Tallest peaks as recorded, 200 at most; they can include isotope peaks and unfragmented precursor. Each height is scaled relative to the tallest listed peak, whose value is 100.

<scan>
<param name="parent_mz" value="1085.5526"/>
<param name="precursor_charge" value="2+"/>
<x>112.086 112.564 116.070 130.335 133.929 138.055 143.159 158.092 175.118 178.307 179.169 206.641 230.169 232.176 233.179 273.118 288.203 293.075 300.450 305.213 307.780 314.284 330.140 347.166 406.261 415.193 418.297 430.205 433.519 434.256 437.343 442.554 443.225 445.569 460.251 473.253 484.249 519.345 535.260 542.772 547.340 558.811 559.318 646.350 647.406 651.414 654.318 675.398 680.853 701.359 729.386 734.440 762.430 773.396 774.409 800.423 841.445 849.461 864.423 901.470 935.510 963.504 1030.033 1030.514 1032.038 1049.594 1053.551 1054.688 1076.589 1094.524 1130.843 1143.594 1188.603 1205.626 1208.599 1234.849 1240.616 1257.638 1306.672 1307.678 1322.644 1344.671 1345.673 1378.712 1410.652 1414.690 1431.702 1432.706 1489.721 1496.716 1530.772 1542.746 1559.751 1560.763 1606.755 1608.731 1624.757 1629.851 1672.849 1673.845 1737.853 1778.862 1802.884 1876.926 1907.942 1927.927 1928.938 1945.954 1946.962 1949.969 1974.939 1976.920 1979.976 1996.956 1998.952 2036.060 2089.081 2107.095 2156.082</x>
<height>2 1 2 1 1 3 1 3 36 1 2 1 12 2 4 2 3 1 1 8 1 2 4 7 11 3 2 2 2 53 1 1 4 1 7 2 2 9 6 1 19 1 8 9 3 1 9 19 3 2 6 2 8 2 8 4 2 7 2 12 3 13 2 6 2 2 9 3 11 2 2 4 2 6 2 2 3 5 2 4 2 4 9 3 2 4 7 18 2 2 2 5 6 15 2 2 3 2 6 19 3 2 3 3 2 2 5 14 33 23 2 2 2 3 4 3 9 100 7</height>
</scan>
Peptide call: [+304.2071]-EIQSSNLETAM[+15.9949]SVIGDR (99%)
Molecular formula: C83[13C]7H153N23[15N]2O34S; Mass error: -0.1 ppm; Explained intensity: 43%; Protein's organism: Mus musculus; Order not fixed by the main ion series: A10-M11, G15-D16
Marked peaks: 434.256 is b1 | 175.118 is y1 | 547.340 is b2 | 675.398 is b3 | 963.504 is b6 | 901.470 is y9-CH4SO | 406.261 is a1 | 1076.589 is b7 | 1053.551 is parent-CH4SO(2+) | 519.345 is a2 | 646.350 is y6 | 762.430 is b4 | 305.213 is tag ion | 559.318 is y5 | 347.166 is y3 | 849.461 is b5 | 460.251 is y4 | 1431.702 is y14-CH4SO | 1030.514 is y10-CH4SO | 1205.626 is b8 | 729.386 is y7-CH4SO | 1672.849 is y16-CH4SO | 1257.638 is y12-CH4SO | 330.140 is y3-NH3 | 1344.671 is y13-CH4SO | 1143.594 is y11-CH4SO | 443.225 is y4-NH3 | 800.423 is y8-CH4SO | 158.092 is y1-NH3 | 647.406 is a3 | 935.510 is a6 | 734.440 is a4 | 1306.672 is b9 | 1188.603 is b8-NH3 | 864.423 is y8 | 273.118 is y2-NH3 | 112.086 is immonium R-NH3

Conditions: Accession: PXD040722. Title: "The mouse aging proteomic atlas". Organism of origin: Mus musculus. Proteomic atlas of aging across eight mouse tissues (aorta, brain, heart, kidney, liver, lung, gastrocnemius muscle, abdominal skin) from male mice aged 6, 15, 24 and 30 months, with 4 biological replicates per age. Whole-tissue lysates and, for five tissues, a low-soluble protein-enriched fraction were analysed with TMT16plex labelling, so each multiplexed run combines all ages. Experimental condition: strain: C57BL/6J; genotype: wild type; mixed in run: ages 6, 15, 24 and 30 months. Proteolysis was carried out with trypsin. Tandem mass spectra were obtained on Orbitrap Fusion Lumos.